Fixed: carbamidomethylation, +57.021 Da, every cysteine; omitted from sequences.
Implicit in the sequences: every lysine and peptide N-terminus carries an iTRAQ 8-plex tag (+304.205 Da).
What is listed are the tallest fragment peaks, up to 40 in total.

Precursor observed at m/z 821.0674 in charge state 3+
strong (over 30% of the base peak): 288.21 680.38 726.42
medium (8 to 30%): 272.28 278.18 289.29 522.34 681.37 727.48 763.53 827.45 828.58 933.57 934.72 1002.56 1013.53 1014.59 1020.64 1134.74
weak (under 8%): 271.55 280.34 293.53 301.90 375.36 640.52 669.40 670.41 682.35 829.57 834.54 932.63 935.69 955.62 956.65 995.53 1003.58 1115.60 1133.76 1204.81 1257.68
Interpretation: M(+15.99)DLPGVSIADEGETGM(+15.99)FSLR
Confidence: 99%
Modified residues: oxidation on M1 and oxidation on M16
Precursor error: -0.6 ppm
Bond coverage: 14 of 19
Source protein: pre-rRNA 2'-O-ribose RNA methyltransferase FTSJ3 (Ftsj3, Q5RJT2)
Protein positions: 402-421
Observed mass: 2460.180 Da
Residues the ladder does not order: M1-L3, P4-G5, D10-E11, L19-R20
Fragment annotation: 288.21 = y2+ +LR; 375.36 = y3+ +S; 522.34 = y4+ +F; 669.40 = y5+ +M(+15.99); 726.42 = y6+ +G; 827.45 = y7+ +T; 956.65 = y8+ +E; 1013.53 = y9+ +G; 1257.68 = y11+ +DE; 680.38 = b3+ +M(+15.99)DL; 834.54 = b5+ +PG; 933.57 = b6+ +V; 1020.64 = b7+ +S; 1133.76 = b8+ +I; 1204.81 = b9+ +A; 995.53 = y9-H2O+; 1002.56 = b7-H2O+; 1115.60 = b8-H2O+; 681.37 = b3+ M+1; 727.48 = y6+ M+1; 934.72 = b6+ M+1; 1003.58 = b7-H2O+ M+1; 1014.59 = y9+ M+1

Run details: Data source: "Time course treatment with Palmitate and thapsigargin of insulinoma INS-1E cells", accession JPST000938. The sample was prepared from Rattus rattus. Sample details: material: INS-1E insulinoma cells; strain: INS-1E. Proteins were cut into peptides with trypsin. Instrument = LTQ Orbitrap Velos; fragmentation = CID. MS2 resolution: low (0.5 m/z tolerance).